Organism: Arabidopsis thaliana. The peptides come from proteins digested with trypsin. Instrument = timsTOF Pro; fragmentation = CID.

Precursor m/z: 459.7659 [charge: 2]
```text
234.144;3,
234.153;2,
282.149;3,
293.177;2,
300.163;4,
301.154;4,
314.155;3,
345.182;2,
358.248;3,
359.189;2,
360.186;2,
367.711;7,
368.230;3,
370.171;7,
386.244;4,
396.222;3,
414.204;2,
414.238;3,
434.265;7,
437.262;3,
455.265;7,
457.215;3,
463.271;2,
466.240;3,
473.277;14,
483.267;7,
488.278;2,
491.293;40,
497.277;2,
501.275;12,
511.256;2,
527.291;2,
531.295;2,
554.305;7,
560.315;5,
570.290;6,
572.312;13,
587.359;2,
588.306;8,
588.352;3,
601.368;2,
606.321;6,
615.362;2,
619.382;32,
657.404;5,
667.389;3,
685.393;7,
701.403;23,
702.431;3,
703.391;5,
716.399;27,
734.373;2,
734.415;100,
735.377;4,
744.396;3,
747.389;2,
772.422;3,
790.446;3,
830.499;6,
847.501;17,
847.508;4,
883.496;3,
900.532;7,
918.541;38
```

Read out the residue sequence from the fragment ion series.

Neutral mass 917.517 Da (precursor m/z 459.7659, 2+).

With water plus a proton (19.018) as the starting point, the y ladder from the C-terminus reads:
y2 234.144: +215.126 = possibly K + S (order not shown)
y4 434.265: +200.121 = possibly L/I + S, or T + V (order not shown)
y5 491.293: +57.028 = G
y6 619.382: +128.089 = K
y7 734.415: +115.033 = D
y8 847.501: +113.086 = L/I
Subtracting the last y ion from MH+: 71.02 = A

b ions: N-terminus first, starting mass one proton (1.007):
b 300.163: +299.156 = possibly L/I + W (order not shown)
b 572.312: +272.149 = residues left unassigned
b 685.393: +113.081 = L/I
b 772.422: +87.029 = S
Subtract the last b ion from the whole peptide (MH+, less water): 128.09 = K

Given the precursor mass, the b ion at 572.312 and the y ion at 434.265 break bonds that are 87.05 apart: S

The matching peptide is AIDKGSLSK; 917.518 Da is its calculated mass. The masses do not tell L from I, so that choice is not read from the ladders.

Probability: 0.99
Peak identities: y2 at 234.144 | y4 at 434.265 | y5 at 491.293 | y6 at 619.382 | y7 at 734.415 | y7 2+ at 367.711 | y8 at 847.501 | b3 at 300.163 | b6 at 572.312 | b7 at 685.393 | b8 at 772.422 | y5-H2O at 473.277 | y6-H2O at 601.368 | y7-H2O at 716.399 | y7-NH3 2+ at 359.189 | b3-H2O at 282.149 | b6-H2O at 554.305 | b7-H2O at 667.389 | a7 at 657.404 | parent at 918.541 | DKG internal at 301.154 | GSLS internal at 345.182 | KGSL internal at 386.244 | IDKG internal at 414.238